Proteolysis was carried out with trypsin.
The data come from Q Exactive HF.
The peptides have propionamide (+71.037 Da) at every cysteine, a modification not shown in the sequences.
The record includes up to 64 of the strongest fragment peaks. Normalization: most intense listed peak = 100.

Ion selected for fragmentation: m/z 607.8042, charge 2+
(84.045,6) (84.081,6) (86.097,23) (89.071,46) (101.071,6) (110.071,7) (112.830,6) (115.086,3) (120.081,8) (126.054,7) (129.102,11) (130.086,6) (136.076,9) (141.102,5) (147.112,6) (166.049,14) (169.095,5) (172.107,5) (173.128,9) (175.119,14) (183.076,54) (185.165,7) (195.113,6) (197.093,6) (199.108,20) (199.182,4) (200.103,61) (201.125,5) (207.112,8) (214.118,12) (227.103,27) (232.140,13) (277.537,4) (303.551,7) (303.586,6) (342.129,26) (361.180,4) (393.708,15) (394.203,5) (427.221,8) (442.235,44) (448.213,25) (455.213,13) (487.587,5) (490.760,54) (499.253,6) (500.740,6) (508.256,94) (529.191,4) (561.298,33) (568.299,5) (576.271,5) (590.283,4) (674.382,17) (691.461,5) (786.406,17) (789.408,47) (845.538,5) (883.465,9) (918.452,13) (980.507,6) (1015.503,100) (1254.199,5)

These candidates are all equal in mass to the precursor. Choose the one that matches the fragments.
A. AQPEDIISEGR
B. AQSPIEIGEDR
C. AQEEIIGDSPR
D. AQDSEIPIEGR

A, AQPEDIISEGR.

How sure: 99%
Fragment matches: 175.119 [y1] | 232.140 [y2] | 361.180 [y3] | 448.213 [y4] | 561.298 [y5] | 674.382 [y6] | 789.408 [y7] | 918.452 [y8] | 1015.503 [y9] | 508.256 [y9^2] | 200.103 [b2] | 499.253 [y9-18^2] | 183.076 [b2-17] | 172.107 [a2] | 173.128 [IS-28 internal] | 199.108 [PE-28 internal] | 201.125 [IS internal] | 227.103 [PE internal] | 342.129 [PED internal] | 455.213 [PEDI internal] | 568.299 [PEDII internal] | 84.045 [imm E-18] | 86.097 [imm L/I] | 101.071 [imm Q]